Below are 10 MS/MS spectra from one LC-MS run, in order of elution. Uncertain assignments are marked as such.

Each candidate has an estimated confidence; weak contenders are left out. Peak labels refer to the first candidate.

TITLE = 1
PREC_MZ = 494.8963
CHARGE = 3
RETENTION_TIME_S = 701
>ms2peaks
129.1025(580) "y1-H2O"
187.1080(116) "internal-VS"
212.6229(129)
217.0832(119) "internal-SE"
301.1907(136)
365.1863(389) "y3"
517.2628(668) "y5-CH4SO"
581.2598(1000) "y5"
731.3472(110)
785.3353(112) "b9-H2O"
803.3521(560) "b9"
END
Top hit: SKGEAGTGDVSEAM[+15.9949]K
Certainty: 60%
Also possible: something else - 40%

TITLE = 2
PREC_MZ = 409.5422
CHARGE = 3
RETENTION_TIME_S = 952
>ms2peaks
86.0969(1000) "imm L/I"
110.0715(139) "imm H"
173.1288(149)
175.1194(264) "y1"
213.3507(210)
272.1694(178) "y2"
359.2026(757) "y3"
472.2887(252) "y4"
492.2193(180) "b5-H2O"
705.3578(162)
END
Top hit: EVHSGASSLSPR
Certainty: 90%
Also possible: none found
Theoretical neutral mass: 1225.6051 Da
Mass error: -0.3 ppm
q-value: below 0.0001
Order not shown by the fragments: E1-S8

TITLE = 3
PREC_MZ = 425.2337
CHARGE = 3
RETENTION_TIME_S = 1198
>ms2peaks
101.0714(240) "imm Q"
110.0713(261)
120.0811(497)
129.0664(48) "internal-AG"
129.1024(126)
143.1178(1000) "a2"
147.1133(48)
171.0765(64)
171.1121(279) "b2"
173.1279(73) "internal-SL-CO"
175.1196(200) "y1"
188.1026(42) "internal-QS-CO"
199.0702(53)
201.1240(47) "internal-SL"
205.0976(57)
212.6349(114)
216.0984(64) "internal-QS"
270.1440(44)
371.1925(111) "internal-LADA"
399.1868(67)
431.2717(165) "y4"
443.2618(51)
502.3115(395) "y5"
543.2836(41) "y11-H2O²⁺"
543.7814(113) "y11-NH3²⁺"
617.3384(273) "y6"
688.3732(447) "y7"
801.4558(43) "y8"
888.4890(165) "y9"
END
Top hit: AVQSSLADAGAKR
Certainty: 99%
Also possible: none found
Theoretical neutral mass: 1272.6786 Da
Mass error: +0.5 ppm
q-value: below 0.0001
Order not shown by the fragments: A1-V2, Q3-S4, G10-K12

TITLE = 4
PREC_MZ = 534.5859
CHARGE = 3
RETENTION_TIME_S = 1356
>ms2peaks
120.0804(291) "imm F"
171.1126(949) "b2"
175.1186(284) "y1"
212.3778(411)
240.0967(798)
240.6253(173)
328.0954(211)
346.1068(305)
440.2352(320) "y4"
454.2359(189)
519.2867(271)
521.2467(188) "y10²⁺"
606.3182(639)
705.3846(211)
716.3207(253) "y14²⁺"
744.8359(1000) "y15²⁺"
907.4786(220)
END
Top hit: IGAGFDGRDGTDGHAR
Certainty: 90%
Also possible: none found
Theoretical neutral mass: 1600.7342 Da
Mass error: +1.0 ppm
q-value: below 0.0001
Order not shown by the fragments: A3-D6, G7-D12, G13-A15

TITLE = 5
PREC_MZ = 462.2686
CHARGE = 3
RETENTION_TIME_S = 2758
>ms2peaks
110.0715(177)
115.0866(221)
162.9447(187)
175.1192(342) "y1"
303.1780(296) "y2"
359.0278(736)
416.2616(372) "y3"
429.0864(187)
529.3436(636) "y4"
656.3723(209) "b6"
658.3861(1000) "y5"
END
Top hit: KLNAQTAELLQR
Certainty: 99%
Also possible: none found
Theoretical neutral mass: 1383.7834 Da
Mass error: +0.4 ppm
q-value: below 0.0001
Order not shown by the fragments: K1-T6

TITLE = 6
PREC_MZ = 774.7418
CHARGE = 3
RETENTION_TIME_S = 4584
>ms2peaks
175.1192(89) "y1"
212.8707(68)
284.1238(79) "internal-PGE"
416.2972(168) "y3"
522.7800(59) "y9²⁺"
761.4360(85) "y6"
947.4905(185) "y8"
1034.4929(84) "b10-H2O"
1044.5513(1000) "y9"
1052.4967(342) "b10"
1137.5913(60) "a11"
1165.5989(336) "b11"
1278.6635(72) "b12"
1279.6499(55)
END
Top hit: VTVVDHADTNLLPGEMVDLKR
Certainty: 90%
Also possible: none found
Theoretical neutral mass: 2321.2049 Da
Mass error: -0.6 ppm
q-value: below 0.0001
Order not shown by the fragments: V1-N10, G14-E15, M16-D18, L19-K20

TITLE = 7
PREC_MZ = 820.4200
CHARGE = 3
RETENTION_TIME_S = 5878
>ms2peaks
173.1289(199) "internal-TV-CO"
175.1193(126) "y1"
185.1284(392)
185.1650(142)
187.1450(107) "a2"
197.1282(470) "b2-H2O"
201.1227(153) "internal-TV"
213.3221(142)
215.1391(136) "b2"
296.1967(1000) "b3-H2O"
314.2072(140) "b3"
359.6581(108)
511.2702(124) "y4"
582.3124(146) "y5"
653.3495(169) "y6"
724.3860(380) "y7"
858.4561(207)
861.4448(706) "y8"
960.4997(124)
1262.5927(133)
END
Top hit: LTVISLQQWEDDAVHAAAHQAR
Certainty: 90%
Also possible: none found
Theoretical neutral mass: 2458.2353 Da
Mass error: +1.2 ppm
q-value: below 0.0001
Order not shown by the fragments: L1-T2, I4-V14, H19-A21

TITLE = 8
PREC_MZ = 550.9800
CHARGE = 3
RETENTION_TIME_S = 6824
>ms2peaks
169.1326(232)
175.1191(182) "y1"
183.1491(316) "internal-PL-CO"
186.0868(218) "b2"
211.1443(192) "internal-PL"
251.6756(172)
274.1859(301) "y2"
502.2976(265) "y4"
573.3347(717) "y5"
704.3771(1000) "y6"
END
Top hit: ANPVLLEPLMAVEVR
Certainty: 90%
Also possible: none found
Theoretical neutral mass: 1649.9175 Da
Mass error: +0.4 ppm
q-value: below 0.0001
Order not shown by the fragments: A1-N2, P3-L9, V12-E13

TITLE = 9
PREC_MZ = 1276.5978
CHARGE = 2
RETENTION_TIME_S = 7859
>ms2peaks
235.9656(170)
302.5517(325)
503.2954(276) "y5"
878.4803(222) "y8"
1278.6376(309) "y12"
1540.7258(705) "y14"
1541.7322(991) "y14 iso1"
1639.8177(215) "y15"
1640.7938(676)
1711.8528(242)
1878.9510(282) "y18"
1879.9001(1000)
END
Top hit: TGQESGNPAAVFDGDLDDFISAGIR
Certainty: 90%
Also possible: none found
Theoretical neutral mass: 2551.1827 Da
Mass error: -0.6 ppm
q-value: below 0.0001
Order not shown by the fragments: T1-N7, P8-A10, F12-D13, G14-D17, D18-I20, S21-R25

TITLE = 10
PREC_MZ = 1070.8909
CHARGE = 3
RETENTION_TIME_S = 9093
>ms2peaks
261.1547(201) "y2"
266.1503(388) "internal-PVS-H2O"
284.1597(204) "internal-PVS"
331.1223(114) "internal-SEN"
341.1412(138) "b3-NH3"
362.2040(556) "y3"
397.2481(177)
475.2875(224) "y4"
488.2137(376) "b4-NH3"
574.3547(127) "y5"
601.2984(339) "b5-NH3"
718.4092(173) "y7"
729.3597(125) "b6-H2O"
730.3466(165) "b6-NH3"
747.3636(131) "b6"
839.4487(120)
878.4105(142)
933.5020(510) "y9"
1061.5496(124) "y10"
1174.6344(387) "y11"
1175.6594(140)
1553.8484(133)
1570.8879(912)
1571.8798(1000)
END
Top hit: QQTFLEM[+15.9949]IASENFVPVSVLQSQGSVLTNK
Certainty: 90%
Also possible: none found
Theoretical neutral mass: 3209.6278 Da
Mass error: +7.2 ppm
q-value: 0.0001
Order not shown by the fragments: Q1-E6, M7-V18, S21-Q22, G23-S24, N28-K29

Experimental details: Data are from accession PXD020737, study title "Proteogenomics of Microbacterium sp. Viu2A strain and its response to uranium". Species of origin: Microbacterium sp. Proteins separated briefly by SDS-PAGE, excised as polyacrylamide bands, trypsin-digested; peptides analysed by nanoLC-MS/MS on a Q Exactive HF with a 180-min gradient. Conditions of this sample: strain: Viu2A. Proteins were subjected to digestion with trypsin. Recorded on Q Exactive HF.